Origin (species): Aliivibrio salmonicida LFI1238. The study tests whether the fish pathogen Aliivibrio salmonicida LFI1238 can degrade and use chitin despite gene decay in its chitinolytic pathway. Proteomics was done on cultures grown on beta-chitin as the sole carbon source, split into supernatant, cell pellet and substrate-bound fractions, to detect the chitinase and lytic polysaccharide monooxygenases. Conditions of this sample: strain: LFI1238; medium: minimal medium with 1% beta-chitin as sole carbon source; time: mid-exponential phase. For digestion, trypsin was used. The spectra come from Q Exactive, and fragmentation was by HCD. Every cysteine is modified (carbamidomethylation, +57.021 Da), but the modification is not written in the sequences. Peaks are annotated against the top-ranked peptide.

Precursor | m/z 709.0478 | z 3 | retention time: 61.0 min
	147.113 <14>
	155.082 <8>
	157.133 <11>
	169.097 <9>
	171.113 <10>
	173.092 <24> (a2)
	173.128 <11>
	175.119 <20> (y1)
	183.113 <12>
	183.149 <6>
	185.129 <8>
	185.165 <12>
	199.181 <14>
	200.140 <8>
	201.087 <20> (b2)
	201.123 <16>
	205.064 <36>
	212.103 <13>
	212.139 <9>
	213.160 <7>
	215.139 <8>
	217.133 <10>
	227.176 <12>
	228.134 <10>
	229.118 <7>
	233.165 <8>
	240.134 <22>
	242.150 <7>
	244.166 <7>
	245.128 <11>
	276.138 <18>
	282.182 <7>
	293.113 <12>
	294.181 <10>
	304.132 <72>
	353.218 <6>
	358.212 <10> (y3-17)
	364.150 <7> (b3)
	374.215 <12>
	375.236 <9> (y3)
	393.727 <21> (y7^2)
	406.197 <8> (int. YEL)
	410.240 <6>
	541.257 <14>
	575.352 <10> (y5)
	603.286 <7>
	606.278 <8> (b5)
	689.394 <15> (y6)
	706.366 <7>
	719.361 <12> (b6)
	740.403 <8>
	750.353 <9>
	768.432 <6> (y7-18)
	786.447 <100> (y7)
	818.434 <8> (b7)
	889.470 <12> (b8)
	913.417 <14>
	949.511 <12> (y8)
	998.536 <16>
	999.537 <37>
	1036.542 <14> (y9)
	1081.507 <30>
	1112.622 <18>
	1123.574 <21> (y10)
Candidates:
1) AEYELLVALSSYPNTVLSR, 99%
PTMs: none
Calculated monoisotopic mass: 2124.1103 Da
Mass error: +5.3 ppm
Matched intensity: 36%
Source protein: TorCAD operon transcriptional regulatory protein TorR (torR, B6EH88)
Protein's organism: Aliivibrio salmonicida
Stretches of unproven order: A1-E2, E4-L5, T15-V16, L17-S18